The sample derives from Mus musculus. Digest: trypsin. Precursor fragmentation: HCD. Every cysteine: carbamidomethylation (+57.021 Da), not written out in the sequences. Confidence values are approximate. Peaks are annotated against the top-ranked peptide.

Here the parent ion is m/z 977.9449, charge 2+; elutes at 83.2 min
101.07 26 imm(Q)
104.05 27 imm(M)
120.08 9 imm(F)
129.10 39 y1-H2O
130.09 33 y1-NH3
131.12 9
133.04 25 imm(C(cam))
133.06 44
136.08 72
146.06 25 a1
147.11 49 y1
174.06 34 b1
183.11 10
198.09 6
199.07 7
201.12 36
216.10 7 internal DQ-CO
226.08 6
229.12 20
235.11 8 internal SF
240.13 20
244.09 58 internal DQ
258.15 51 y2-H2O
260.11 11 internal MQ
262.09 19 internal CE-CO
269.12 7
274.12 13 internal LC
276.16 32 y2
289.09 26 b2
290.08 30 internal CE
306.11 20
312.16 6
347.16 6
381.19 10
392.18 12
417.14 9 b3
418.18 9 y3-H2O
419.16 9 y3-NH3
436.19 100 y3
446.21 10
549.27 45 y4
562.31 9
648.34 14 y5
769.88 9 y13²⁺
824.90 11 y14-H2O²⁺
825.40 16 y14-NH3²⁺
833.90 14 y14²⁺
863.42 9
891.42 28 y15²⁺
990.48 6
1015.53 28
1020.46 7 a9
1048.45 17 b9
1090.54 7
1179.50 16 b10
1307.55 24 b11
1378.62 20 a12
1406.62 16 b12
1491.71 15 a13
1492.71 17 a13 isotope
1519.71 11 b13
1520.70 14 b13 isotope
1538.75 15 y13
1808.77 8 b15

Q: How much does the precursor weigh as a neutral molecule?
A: From (m/z − 1.00728) × 2 we get 1953.875 Da.

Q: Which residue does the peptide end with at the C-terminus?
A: Lysine, symbol K.

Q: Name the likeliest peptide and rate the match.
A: (+42.01)-MDQPSGRSFMQVLCEK
ID confidence: secure

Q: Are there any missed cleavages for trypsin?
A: 1 left uncut: after R7.

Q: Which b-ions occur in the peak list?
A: b1, b2, b3, b9, b10, b11, b12, b13 and b15.